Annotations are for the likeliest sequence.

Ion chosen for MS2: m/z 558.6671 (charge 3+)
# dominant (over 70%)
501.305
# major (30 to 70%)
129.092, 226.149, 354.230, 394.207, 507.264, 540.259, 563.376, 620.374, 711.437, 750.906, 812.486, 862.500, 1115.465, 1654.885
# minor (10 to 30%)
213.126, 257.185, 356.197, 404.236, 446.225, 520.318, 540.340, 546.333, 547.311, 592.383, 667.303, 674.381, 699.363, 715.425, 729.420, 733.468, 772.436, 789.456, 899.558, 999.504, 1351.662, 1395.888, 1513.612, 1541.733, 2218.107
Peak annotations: 501.305 (y4), 546.333 (b5-NH3), 547.311 (y10-H2O++), 592.383 (a6), 620.374 (b6), 711.437 (y6), 733.468 (b7), 812.486 (y7), 862.500 (b8)
Putative peptide: [-17.0265]-QPKLLGIETPLPKKE, confident, 99%
Modified residues: cyclisation to pyroglutamate on the N-terminus | Molecular formula: C78H132N18O22 | Calculated monoisotopic mass: 1672.9764 Da | Error: +1.9 ppm | Backbone bonds with an ion: 5 of 14 | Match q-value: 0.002 | Taxon: Homo sapiens

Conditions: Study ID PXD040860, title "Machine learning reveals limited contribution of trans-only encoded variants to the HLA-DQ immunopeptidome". The sample derives from Homo sapiens. Conditions of this sample: run type: fraction series; strain: IHW09013; material: HLA-homozygous B lymphoblastoid cells; medium: RPMI with 15% fetal bovine serum and sodium pyruvate; extract: HLA-DQ-bound peptides (SPVL3 antibody affinity eluate); fraction: RP-HPLC fraction 21. Take into account that no protease digestion was applied to these peptides. Analysis was carried out on TripleTOF 5600.